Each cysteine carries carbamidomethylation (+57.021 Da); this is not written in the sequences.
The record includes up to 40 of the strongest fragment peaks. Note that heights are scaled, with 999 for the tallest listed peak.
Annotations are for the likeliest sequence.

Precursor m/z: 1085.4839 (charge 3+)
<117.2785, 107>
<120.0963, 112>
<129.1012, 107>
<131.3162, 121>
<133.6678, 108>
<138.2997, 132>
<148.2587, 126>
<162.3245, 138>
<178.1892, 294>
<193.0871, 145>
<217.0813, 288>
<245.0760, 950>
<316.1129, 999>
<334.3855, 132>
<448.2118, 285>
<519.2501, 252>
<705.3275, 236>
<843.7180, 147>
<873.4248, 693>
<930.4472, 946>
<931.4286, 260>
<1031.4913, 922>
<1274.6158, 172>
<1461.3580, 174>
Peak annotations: a2 (217.0813) | b2 (245.0760) | b3 (316.1129) | y4 (448.2118) | y5 (519.2501) | y6 (705.3275) | y8 (873.4248) | y9 (930.4472) | y18-18^2 (931.4286) | y10 (1031.4913)
Putative peptide: DEALEDEDSKKDDGISFSNQTGPAWAGSER 90%
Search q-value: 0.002
Precursor neutral mass: 3253.430 Da

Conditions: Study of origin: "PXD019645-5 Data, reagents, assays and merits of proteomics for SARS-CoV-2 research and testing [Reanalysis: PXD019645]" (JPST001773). The peptides result from digestion with trypsin. The instrument in this experiment was Orbitrap Fusion Lumos.